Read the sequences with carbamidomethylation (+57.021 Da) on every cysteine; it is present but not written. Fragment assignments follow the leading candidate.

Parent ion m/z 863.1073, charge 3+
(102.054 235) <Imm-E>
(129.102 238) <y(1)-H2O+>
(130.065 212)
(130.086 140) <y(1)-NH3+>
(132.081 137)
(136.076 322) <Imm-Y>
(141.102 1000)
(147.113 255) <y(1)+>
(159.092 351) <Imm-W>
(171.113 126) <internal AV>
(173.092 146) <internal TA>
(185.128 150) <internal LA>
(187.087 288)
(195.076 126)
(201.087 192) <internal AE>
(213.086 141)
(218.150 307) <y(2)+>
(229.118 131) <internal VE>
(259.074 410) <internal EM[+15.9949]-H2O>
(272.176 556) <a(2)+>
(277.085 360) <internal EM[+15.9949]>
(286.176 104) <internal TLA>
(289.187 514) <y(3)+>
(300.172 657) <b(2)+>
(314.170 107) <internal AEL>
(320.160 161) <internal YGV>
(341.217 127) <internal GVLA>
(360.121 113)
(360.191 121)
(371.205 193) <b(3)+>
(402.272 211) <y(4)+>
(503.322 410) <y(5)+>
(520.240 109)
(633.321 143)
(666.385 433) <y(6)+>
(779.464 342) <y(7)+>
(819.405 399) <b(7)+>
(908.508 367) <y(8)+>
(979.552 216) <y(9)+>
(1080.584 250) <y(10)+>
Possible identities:
1. LWAEYGVLAVEM[+15.9949]ETAELYTLAAK - confident
Modifications: oxidation on M12; Error: +2.8 ppm; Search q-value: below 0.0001; From protein: Uridine phosphorylase (deoD, A0A0B7GV64); Protein positions: 168-190; Precursor neutral mass: 2586.300 Da

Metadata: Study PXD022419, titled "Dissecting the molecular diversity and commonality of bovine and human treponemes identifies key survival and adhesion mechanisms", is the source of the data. The sample: material: cell pellet. Cleavage enzyme: trypsin. The spectra were recorded on Q Exactive.